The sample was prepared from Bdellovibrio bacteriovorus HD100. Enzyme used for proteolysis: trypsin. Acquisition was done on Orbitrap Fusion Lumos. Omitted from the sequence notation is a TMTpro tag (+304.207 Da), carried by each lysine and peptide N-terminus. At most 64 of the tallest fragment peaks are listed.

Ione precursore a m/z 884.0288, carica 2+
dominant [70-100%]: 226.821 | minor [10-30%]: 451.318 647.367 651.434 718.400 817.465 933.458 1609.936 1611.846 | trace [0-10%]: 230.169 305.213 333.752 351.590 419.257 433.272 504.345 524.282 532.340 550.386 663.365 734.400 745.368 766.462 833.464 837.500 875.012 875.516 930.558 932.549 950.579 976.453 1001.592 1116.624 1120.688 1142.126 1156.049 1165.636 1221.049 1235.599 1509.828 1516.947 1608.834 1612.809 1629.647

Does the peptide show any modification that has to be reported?
Modifications to report: none.

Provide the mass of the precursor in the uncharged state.
1766.043 Da, the result of (m/z minus 1.00728) times 2.

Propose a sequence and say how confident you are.
NLDAVLADTVK 0.99

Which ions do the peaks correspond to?
451.318 y1 +K, 550.386 y2 +V, 651.434 y3 +T, 766.462 y4 +D, 837.500 y5 +A, 950.579 y6 +L, 1120.688 y8 +AV, 419.257 b1 +N, 532.340 b2 +L, 647.367 b3 +D, 718.400 b4 +A, 817.465 b5 +V, 930.558 b6 +L, 1001.592 b7 +A, 1116.624 b8 +D, 504.345 a2, 875.012 precursor-H2O^2+, 875.516 precursor-NH3^2+, 305.213 whole tag